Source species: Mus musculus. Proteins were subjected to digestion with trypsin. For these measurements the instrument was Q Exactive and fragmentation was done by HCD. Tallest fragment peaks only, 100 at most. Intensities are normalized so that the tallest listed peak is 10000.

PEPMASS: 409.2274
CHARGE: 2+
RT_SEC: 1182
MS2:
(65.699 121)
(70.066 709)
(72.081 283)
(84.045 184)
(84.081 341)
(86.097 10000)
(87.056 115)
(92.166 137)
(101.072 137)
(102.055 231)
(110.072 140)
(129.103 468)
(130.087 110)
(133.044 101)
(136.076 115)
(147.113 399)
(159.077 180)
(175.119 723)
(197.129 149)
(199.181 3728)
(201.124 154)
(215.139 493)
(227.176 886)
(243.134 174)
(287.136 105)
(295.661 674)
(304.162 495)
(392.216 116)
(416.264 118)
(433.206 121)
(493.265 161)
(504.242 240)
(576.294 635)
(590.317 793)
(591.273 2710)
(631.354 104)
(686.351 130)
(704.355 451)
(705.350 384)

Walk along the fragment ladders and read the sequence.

The precursor, m/z 409.2274 with charge state 2+, has neutral mass 816.440 Da.

Series: y; read from: C-terminus; start: water plus a proton (19.018):
y1 175.119: +156.101 = R
y2 304.162: +129.043 = E
y3 433.206: +129.044 = E
y4 504.242: +71.036 = A
y5 591.273: +87.031 = S
y6 704.355: +113.082 = L/I
Step from the final y ion to the whole peptide (MH+): 113.09 = L/I

The peptide assignment is LLSAEER, for which the calculated mass is 816.434 Da. Caveat: nothing in these steps tells L from I.

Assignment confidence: confident, 99%
Fragment matches:
* 86.097 = Imm-L/I
* 199.181 = a2
* 591.273 = y5
* 227.176 = b2
* 175.119 = y1
* 304.162 = y2
* 704.355 = y6
* 504.242 = y4
* 102.055 = Imm-E
* 84.045 = Imm-E-18
* 159.077 = int SA
* 201.124 = int LS
* 686.351 = y6-18
* 433.206 = y3
* 287.136 = y2-17